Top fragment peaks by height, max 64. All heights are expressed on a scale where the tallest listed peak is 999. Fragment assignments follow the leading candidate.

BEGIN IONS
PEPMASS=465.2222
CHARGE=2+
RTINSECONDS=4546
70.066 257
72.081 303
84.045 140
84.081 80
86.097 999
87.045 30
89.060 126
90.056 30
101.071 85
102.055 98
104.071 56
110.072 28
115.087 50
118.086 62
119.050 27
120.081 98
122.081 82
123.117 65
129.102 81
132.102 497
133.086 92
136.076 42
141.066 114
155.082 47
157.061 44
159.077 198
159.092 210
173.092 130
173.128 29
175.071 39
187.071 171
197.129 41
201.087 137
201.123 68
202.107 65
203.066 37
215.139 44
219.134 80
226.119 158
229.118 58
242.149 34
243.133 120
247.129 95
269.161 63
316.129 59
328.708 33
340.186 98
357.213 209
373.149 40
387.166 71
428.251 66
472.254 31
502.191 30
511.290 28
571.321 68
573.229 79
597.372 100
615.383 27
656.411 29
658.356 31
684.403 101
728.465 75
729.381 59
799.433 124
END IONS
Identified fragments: y1 at 132.102 | y3 at 357.213 | y4 at 428.251 | b2 at 187.071 | b3 at 373.149 | b4 at 502.191 | b5 at 573.229 | y2-H2O at 242.149 | y2-NH3 at 243.133 | y3-NH3 at 340.186 | a2 at 159.077 | int(EA-CO) at 173.092 | int(EA) at 201.087 | int(PQ) at 226.119 | int(EW) at 316.129 | int(WEA) at 387.166 | Imm-P at 70.066 | Imm-E-H2O at 84.045 | Imm-L/I at 86.097 | Imm-Q at 101.071 | Imm-E at 102.055 | Imm-W at 159.092
Putative peptide: GEWEAPQI (0.98)
Chemical formula: C42H60N10O14
Calculated monoisotopic mass: 928.4290 Da
Share of listed intensity explained: 58%
Cleavages seen: 5 of 7
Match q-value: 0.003
Measured neutral mass: 928.430 Da

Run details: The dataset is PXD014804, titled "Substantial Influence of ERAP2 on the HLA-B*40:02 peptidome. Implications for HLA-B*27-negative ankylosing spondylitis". Source species: Homo sapiens. The sample: strain: HMy2.C1R transfected with HLA-B*40:02; material: B lymphoblastoid cells; extract: HLA class I-bound peptides (W6/32 immunoaffinity, acid elution). The samples were not digested with a protease. Fragmentation by HCD; spectra measured on Q Exactive.